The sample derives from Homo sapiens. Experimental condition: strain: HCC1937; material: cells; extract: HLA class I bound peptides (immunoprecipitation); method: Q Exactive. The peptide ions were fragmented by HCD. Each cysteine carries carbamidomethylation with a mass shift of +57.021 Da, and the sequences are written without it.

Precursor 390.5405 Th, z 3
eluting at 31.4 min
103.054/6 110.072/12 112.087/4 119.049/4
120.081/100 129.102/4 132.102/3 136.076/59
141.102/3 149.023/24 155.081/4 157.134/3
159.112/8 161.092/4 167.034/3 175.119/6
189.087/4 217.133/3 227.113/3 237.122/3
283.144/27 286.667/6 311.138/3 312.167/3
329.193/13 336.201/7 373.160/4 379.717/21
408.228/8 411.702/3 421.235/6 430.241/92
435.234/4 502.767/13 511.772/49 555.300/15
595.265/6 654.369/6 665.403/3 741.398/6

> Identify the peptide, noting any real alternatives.
1. FYTSVSRPGR 0.99

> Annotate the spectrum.
112.087	immonium R-17
120.081	immonium F
136.076	immonium Y
155.081	internal PG
161.092	internal TS-28
175.119	y1
189.087	internal TS
283.144	a2
286.667	y5(2+)
311.138	b2
312.167	y3-17
329.193	y3
336.201	y6(2+)
379.717	y7(2+)
421.235	y8-18(2+)
430.241	y8(2+)
502.767	y9-18(2+)
511.772	y9(2+)
555.300	y5-17
654.369	y6-17
741.398	y7-17

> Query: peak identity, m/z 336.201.
The m/z 336.201 peak is y6(2+), meaning the last 6 residues (VSRPGR), charge 2+.